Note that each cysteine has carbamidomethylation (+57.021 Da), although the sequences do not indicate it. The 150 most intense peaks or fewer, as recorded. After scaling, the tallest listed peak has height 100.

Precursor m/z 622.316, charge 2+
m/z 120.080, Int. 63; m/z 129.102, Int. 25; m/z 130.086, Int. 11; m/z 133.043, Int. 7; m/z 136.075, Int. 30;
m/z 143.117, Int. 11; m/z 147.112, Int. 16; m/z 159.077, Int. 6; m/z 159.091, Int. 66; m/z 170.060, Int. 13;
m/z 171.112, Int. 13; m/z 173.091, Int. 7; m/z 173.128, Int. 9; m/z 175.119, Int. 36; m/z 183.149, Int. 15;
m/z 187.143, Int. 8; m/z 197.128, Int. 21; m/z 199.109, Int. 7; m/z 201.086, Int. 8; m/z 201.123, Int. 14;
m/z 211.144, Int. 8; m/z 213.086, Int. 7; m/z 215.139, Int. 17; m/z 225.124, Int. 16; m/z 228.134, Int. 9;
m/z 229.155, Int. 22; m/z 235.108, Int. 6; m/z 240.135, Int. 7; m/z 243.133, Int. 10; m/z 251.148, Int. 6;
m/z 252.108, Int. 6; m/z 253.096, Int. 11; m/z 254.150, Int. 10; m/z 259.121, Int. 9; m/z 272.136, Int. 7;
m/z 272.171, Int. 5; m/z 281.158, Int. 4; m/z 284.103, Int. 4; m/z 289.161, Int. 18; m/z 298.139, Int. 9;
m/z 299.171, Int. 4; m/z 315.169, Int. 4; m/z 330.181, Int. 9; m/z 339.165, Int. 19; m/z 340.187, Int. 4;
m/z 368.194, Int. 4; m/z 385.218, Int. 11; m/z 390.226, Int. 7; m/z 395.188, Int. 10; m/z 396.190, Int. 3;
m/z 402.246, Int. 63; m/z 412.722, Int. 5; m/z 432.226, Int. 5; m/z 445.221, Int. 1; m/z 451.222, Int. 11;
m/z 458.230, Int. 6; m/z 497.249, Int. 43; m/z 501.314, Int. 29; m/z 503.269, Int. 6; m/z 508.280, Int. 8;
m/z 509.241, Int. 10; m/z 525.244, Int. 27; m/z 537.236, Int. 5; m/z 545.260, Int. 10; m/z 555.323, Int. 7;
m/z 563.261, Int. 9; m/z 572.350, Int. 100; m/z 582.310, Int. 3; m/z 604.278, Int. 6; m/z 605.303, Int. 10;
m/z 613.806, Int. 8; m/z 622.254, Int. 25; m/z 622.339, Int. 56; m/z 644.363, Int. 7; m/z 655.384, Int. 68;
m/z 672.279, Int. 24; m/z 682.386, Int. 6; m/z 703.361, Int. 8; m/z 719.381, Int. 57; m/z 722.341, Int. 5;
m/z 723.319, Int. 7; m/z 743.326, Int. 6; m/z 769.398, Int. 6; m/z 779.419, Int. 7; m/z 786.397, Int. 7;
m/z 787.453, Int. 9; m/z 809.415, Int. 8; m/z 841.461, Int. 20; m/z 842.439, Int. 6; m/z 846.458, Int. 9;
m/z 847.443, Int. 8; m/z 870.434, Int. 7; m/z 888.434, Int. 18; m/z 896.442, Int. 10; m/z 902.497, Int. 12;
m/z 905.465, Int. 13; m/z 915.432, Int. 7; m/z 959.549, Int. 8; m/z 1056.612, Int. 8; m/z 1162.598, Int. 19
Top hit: [Gln->pyro-Glu]-QINWM[Oxidation]AVLNR
Est. probability: 99%
Modifications: cyclisation to pyroglutamate on the N-terminus and oxidation on M5
Formula: C55H86N16O15S
Share of listed intensity explained: 46%
Bonds covered: 8 of 9
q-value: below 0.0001
Residues the ladder does not order: Q1-I2
Matched peaks: 159.091: imm(W), 175.119: y1, 197.128: a2, 225.124: b2, 272.136: y2-NH3, 289.161: y2, 339.165: b3, 385.218: y3-NH3, 402.246: y3, 497.249: a4, 501.314: y4, 525.244: b4, 555.323: y5-NH3, 572.350: y5, 613.806: precursor-NH3²⁺, 655.384: y6-CH4SO, 672.279: b5, 719.381: y6, 841.461: y7-CH4SO, 888.434: y7-NH3, 905.465: y7

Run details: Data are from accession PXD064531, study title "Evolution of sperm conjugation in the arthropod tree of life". Sample details: organism: Cuerna striata; material: spermatostyles (pooled from several males); extract: SDS-PAGE gel slice, in-gel tryptic digest; fraction: gel slice 3. The protease here was trypsin. Tandem mass spectra were obtained on Orbitrap Fusion Lumos.